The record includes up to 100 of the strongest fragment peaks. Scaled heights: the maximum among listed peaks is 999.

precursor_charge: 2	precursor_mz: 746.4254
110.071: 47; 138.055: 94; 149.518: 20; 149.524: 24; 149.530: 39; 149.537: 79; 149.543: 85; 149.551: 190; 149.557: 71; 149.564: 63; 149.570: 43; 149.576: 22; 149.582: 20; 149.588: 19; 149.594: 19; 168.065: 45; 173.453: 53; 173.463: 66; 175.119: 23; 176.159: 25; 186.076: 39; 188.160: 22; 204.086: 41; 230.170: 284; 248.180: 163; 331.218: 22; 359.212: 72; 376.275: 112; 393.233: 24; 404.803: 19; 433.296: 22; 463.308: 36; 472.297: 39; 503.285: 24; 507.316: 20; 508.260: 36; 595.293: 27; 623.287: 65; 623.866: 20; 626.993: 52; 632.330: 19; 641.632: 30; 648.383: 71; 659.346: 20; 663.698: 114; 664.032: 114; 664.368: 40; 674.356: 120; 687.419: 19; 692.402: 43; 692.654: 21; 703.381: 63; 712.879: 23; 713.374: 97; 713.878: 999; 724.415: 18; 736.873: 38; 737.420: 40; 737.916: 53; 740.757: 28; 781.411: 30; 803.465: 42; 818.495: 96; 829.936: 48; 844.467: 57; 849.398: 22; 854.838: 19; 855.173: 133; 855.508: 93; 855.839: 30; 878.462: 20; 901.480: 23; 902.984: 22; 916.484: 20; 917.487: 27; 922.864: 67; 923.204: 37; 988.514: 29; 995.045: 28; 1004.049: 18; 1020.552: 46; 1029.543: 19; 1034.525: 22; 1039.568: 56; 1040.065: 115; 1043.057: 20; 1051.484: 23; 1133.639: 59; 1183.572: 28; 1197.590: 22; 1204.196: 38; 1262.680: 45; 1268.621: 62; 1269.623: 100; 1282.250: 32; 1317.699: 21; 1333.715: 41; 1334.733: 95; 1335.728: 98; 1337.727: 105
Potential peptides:
- [+229.1629]-EISDAVGQSK[+229.1629], high, 90%
Modifications: a TMT 6/10/11-plex tag on the N-terminus and a TMT 6/10/11-plex tag on K10; Calculated monoisotopic mass: 1490.8346 Da; Precursor error: +1.1 ppm; Share of listed intensity explained: 19%; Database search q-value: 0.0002; From protein: Testis-specific gene 13 protein (TSGA13, Q96PP4); Position in protein: 34-43; Neutral mass: 1490.836 Da; Order taken from the database: S3-D4, A5-V6
Interpreted peaks: 230.170 -> tag ion, 331.218 -> a1, 359.212 -> b1, 376.275 -> y1, 463.308 -> y2, 472.297 -> b2, 648.383 -> y4, 674.356 -> b4, 737.420 -> precursor-18^2+, 737.916 -> precursor-17^2+, 818.495 -> y6, 844.467 -> b6, 901.480 -> b7, 1020.552 -> y8, 1029.543 -> b8, 1133.639 -> y9

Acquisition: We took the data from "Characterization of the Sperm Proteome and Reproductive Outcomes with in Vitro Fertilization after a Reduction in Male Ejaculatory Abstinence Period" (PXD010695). Species of origin: Homo sapiens. Experimental condition: material: sperm from semen; clinical group: normal. Enzyme used for proteolysis: trypsin. Measured on Orbitrap Fusion (HCD).